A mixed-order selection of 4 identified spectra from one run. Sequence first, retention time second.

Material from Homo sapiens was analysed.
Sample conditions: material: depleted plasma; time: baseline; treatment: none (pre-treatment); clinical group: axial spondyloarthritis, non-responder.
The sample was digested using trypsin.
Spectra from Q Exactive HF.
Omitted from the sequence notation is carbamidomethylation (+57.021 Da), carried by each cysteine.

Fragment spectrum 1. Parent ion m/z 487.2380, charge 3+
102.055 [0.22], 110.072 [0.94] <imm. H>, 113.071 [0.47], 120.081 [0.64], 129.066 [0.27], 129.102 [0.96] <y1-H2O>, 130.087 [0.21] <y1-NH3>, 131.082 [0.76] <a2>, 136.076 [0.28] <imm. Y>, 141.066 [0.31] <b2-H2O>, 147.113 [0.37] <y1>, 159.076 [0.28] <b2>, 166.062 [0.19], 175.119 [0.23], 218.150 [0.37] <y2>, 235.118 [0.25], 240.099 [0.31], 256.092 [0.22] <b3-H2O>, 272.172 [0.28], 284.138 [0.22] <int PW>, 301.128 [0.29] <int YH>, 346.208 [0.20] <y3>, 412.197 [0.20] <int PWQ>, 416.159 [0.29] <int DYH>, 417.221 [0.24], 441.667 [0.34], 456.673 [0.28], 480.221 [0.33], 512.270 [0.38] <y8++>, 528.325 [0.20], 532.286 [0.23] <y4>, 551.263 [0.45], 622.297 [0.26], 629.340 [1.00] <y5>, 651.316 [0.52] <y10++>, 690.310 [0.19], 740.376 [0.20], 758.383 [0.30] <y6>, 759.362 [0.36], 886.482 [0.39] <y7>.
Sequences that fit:
* GTDYHKQ[Deamidated]PWQAK: 0.99
Retention time: 18.5 min

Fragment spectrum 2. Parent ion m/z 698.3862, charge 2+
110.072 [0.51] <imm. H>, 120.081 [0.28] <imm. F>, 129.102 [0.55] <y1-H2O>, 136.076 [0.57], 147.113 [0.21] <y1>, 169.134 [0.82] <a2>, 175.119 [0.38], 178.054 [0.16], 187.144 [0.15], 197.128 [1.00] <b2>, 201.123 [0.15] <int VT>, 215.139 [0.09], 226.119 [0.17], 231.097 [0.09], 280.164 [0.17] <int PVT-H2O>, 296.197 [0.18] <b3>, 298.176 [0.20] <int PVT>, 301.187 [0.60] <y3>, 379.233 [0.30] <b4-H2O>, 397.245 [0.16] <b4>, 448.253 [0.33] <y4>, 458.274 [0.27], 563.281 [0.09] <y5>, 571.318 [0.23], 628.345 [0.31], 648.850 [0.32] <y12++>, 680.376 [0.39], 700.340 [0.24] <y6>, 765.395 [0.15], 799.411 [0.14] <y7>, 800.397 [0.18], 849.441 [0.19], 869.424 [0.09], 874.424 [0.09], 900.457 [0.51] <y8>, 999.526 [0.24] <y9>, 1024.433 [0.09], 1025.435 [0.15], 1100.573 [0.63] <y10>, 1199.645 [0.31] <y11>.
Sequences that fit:
* VPVTVTVHDFPGK: 0.99
Retention time: 44.0 min

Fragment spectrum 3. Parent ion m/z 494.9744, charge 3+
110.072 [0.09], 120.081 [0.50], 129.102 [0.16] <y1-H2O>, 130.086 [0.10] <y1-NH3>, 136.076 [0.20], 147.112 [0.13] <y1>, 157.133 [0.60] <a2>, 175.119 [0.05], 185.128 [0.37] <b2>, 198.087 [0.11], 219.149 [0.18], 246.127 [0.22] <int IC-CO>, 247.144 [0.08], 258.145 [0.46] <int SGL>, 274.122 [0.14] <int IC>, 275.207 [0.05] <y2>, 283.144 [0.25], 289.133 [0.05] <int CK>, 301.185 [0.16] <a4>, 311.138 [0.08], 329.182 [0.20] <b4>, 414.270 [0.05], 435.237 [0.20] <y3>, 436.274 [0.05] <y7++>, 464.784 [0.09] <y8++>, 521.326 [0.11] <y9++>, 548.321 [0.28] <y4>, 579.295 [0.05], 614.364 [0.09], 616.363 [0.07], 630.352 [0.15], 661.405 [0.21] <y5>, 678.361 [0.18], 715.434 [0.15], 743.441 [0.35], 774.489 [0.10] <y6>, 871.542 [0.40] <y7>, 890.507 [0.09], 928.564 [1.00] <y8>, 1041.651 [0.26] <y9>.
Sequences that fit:
* IASGLIGPLIICKK: 0.99
Retention time: 61.5 min

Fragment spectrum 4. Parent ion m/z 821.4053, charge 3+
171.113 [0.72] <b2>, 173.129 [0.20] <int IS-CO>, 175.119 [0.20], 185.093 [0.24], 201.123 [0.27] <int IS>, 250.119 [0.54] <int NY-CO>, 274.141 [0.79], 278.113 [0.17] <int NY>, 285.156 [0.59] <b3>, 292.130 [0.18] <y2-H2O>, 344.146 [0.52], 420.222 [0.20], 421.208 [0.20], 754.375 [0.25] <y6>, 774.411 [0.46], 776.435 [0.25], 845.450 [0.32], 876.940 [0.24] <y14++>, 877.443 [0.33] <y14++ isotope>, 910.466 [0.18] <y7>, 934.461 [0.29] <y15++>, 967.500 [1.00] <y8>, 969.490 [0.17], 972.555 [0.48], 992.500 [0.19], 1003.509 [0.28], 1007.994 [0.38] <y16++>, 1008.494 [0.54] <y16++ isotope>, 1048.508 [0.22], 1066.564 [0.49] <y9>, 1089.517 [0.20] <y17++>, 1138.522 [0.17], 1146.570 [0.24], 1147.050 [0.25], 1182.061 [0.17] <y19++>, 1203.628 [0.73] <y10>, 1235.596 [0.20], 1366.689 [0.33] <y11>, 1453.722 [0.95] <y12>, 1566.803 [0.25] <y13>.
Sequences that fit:
* VANYFDWISYHVGRPFISQY: 0.99
Retention time: 84.2 min